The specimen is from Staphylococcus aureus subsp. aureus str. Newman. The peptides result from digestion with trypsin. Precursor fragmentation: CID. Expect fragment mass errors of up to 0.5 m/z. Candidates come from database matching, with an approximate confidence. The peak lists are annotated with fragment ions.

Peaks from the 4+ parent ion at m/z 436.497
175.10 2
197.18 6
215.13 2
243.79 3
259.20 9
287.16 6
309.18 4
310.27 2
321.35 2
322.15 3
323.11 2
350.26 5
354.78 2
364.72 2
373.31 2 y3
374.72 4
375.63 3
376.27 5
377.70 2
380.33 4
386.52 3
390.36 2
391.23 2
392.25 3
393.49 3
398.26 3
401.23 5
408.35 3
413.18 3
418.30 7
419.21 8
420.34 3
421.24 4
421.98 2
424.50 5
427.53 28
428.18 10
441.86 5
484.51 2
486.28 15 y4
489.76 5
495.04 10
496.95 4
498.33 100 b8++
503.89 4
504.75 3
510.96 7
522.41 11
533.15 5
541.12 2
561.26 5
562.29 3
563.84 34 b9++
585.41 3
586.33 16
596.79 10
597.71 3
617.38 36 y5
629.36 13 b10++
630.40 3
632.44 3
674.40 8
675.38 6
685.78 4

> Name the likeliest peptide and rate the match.
KRNEILQLMMLEPK - high, 99%

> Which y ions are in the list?
y3, y4 and y5.

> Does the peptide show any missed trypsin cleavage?
Yes, 2; the enzyme did not cut after K1 and R2.